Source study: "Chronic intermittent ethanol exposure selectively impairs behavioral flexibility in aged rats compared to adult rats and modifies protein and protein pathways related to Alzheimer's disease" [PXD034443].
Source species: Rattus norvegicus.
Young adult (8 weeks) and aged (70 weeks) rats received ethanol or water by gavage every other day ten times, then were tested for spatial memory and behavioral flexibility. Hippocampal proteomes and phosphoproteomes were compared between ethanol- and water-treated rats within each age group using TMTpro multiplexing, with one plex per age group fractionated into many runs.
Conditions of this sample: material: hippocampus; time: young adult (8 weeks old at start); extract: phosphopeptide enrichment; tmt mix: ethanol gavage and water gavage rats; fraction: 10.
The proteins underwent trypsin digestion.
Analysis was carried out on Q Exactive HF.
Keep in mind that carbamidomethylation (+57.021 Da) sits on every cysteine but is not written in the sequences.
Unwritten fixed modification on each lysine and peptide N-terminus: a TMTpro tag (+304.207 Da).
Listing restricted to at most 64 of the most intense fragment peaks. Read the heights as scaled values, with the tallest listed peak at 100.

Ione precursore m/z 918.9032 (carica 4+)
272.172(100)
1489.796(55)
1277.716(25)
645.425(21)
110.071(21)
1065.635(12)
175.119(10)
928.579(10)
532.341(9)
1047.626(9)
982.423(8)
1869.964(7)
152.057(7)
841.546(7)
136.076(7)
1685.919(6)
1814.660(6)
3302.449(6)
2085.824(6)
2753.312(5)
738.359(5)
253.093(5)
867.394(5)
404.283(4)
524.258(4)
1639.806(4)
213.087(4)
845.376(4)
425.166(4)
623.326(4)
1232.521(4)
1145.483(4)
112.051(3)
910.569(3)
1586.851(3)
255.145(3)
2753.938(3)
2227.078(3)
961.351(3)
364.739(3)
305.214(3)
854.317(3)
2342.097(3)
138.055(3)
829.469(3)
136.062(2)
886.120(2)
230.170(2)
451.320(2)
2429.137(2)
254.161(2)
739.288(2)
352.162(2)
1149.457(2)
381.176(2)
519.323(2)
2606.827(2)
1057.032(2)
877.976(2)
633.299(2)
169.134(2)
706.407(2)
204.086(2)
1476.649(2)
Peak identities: 110.071: immonium H, 136.076: immonium Y, 175.119: y(1), 213.087: PD internal, 253.093: HD internal, 254.161: y(2)-18, 255.145: y(2)-17, 272.172: y(2), 305.214: intact tag, 352.162: DVH internal, 404.283: b(1), 425.166: PDPD internal, 524.258: y(4), 532.341: b(2), 623.326: y(5), 633.299: PVSHPD internal, 645.425: b(3), 738.359: y(6), 841.546: b(5), 867.394: y(7), 877.976: b(14)-98^2, 910.569: b(6)-18, 928.579: b(6), 982.423: y(8), 1047.626: b(7)-18, 1057.032: b(17)-98^2, 1065.635: b(7), 1145.483: y(9), 1149.457: y(20)-98^2, 1232.521: y(10), 1277.716: b(9), 1476.649: b(24)-98^2, 1489.796: b(11), 1586.851: b(12), 1685.919: b(13), 1869.964: b(15)-98, 2085.824: y(18)-98
Putative peptide: VQIPVSHPDPDPVS(ph)DNEDDSYDEDVHDPR (99%)
PTMs: phosphorylation on S14; Elemental formula: C146[13C]7H228N39[15N]2O62P; Matched intensity: 82%; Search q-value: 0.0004; Taxon: Rattus norvegicus; Measured neutral mass: 3671.584 Da; Stretches of unproven order: P4-V5, P8-D9, P10-D11, S14-D19, H26-D27